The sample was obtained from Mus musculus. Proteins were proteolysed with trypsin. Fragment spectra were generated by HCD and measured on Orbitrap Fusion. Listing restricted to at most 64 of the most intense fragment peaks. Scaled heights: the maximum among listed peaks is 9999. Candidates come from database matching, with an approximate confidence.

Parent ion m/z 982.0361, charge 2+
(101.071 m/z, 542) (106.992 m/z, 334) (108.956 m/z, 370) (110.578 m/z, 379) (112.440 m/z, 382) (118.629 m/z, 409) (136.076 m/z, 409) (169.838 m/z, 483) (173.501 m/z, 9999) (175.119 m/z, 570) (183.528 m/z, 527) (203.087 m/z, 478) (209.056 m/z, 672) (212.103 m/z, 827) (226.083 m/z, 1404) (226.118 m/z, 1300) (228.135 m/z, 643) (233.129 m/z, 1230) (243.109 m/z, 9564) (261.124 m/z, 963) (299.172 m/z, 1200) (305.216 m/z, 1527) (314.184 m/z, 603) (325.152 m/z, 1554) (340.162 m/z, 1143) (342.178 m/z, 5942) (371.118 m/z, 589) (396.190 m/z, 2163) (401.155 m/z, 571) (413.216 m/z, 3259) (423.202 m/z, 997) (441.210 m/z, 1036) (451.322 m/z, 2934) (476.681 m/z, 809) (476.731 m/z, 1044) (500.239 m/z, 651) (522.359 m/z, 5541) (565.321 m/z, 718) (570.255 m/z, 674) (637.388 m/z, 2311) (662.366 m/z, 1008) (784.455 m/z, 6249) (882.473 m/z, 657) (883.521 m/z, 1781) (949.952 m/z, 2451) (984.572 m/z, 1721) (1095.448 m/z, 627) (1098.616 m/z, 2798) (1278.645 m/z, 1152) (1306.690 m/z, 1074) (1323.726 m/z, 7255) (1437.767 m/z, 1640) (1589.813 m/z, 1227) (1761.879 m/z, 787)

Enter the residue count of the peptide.
15 residues long.

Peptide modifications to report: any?
Reportable modification: yes; a TMTpro tag on K15.

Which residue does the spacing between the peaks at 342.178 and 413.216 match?
Subtraction gives 71.038, which matches the residue mass of alanine (A) (71.037).

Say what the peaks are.
imm Q = 101.071 | int NP = 212.103 | b(2)-NH3+ = 226.083 | int PQ = 226.118 | int QV = 228.135 | b(2)+ = 243.109 | int QVA = 299.172 | tag ion = 305.216 | a(3)+ = 314.184 | b(3)-NH3+ = 325.152 | int NPQ = 340.162 | b(3)+ = 342.178 | b(4)-NH3+ = 396.190 | b(4)+ = 413.216 | int PQNT = 441.210 | y(1)+ = 451.322 | y(2)+ = 522.359 | y(3)+ = 637.388 | y(9)++ = 662.366 | y(4)+ = 784.455 | y(5)+ = 883.521 | y(6)+ = 984.572 | y(7)+ = 1098.616 | y(9)-NH3+ = 1306.690 | y(9)+ = 1323.726 | y(10)+ = 1437.767

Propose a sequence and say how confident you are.
NQVALNPQNTVFDAK(tmtpro), 0.99

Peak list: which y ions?
y1, y2, y3, y4, y5, y6, y7, y9 and y10.

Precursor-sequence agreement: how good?
The calculated value is m/z 982.0320, and the resulting error is +4.1 ppm.